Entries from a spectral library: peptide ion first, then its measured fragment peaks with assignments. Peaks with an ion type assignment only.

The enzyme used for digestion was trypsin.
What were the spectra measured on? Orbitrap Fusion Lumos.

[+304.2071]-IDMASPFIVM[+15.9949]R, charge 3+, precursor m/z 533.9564
BEGIN PEAKS
175.119 = 19 (y1)
305.214 = 25 (cleaved tag)
357.223 = 16 (y3-CH4SO)
357.719 = 11 (y6-CH4SO++)
389.718 = 28 (y6++)
390.304 = 36 (a1)
418.297 = 100 (b1)
421.222 = 25 (y3)
470.308 = 46 (y4-CH4SO)
505.330 = 28 (a2)
617.376 = 52 (y5-CH4SO)
664.365 = 89 (b3)
681.374 = 35 (y5)
714.427 = 80 (y6-CH4SO)
735.401 = 46 (b4)
778.428 = 24 (y6)
801.461 = 18 (y7-CH4SO)
804.428 = 14 (b5-H2O)
822.434 = 20 (b5)
865.466 = 10 (y7)
END PEAKS
Probability: 0.99

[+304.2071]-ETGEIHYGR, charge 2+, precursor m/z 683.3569
BEGIN PEAKS
110.071 = 43 (imm. H)
175.118 = 30 (y1)
232.140 = 14 (y2)
305.213 = 8 (cleaved tag)
378.175 = 13 (y3-NH3)
395.203 = 22 (y3)
406.260 = 13 (a1)
434.255 = 33 (b1)
486.259 = 62 (b6++)
515.235 = 33 (y4-NH3)
532.262 = 27 (y4)
535.301 = 8 (b2)
567.790 = 16 (b7++)
596.298 = 15 (b8++)
645.346 = 73 (y5)
674.353 = 35 (prec-H2O++)
674.844 = 29 (prec-NH3++)
721.367 = 89 (b4)
806.458 = 18 (a5)
814.387 = 9 (y7-NH3)
831.408 = 26 (y7)
834.451 = 100 (b5)
932.455 = 84 (y8)
971.509 = 19 (b6)
END PEAKS
Probability: 0.99

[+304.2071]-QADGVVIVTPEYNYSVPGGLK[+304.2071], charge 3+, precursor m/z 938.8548
BEGIN PEAKS
199.107 = 3 (internal TP)
227.102 = 9 (internal PE)
278.113 = 5 (internal YN)
314.206 = 3 (internal IVT)
388.253 = 17 (y5++)
390.166 = 9 (internal PEY)
433.275 = 4 (b1)
437.785 = 4 (y6++)
451.319 = 25 (y1)
504.208 = 14 (internal PEYN)
504.310 = 9 (b2)
564.403 = 4 (y2)
619.338 = 19 (b3)
621.423 = 12 (y3)
667.272 = 6 (internal PEYNY)
676.361 = 9 (b4)
678.447 = 14 (y4)
775.422 = 19 (b5)
775.499 = 100 (y5)
874.489 = 35 (b6)
961.602 = 6 (y7)
987.577 = 21 (b7)
1086.646 = 25 (b8)
1169.678 = 6 (b9-H2O)
1187.693 = 21 (b9)
END PEAKS
Probability: 0.99

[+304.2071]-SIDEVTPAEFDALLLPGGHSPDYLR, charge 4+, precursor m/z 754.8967
BEGIN PEAKS
110.071 = 2 (imm. H)
141.102 = 5 (internal PA-CO)
169.096 = 8 (internal PA)
175.118 = 3 (y1)
201.123 = 4 (internal VT)
227.175 = 2 (internal LL)
245.076 = 4 (internal DE)
263.102 = 1 (internal FD)
270.144 = 3 (internal TPA)
298.138 = 20 (internal PAE)
298.212 = 3 (internal ALL)
300.154 = 7 (internal DAL)
334.138 = 4 (internal FDA)
349.160 = 2 (internal PGGH)
374.134 = 2 (internal EFD-H2O)
392.147 = 2 (internal EFD)
392.245 = 10 (b1)
413.238 = 5 (internal DALL)
445.207 = 6 (internal PAEF)
447.222 = 3 (internal FDAL)
451.264 = 15 (y3)
463.181 = 4 (internal AEFD)
501.241 = 3 (y9++)
505.329 = 12 (b2)
540.761 = 8 (y10-H2O++)
549.767 = 33 (y10++)
560.233 = 12 (internal PAEFD)
606.308 = 9 (y11++)
620.355 = 35 (b3)
631.271 = 10 (internal PAEFDA)
663.344 = 13 (y5)
721.403 = 10 (a4)
749.397 = 84 (b4)
820.468 = 5 (a5)
848.465 = 33 (b5)
887.435 = 4 (y7)
921.517 = 2 (a6)
931.501 = 10 (b6-H2O)
944.455 = 3 (y8)
949.511 = 22 (b6)
1001.474 = 10 (y9)
1080.519 = 3 (y10-H2O)
1081.511 = 6 (y10-NH3)
1098.528 = 100 (y10)
1193.600 = 2 (y11-H2O)
1211.611 = 20 (y11)
1324.695 = 12 (y12)
1437.780 = 3 (y13)
1508.825 = 2 (y14)
1623.847 = 2 (y15)
END PEAKS
Probability: 0.99

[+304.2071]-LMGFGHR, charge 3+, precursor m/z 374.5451
BEGIN PEAKS
110.071 = 6 (imm. H)
120.081 = 33 (imm. F)
156.592 = 5 (y2++)
175.119 = 17 (y1)
195.087 = 6 (internal GH)
258.637 = 5 (y4++)
287.148 = 2 (y5++)
294.166 = 1 (y2-H2O)
295.151 = 5 (y2-NH3)
305.214 = 28 (cleaved tag)
312.177 = 8 (y2)
352.172 = 8 (y3-NH3)
369.199 = 45 (y3)
390.303 = 34 (a1)
399.177 = 2 (internal GFGH)
418.298 = 100 (b1)
499.241 = 2 (y4-NH3)
516.267 = 14 (y4)
521.343 = 2 (a2)
549.338 = 13 (b2)
556.261 = 6 (y5-NH3)
573.288 = 51 (y5)
606.360 = 22 (b3)
704.329 = 8 (y6)
END PEAKS
Probability: 0.99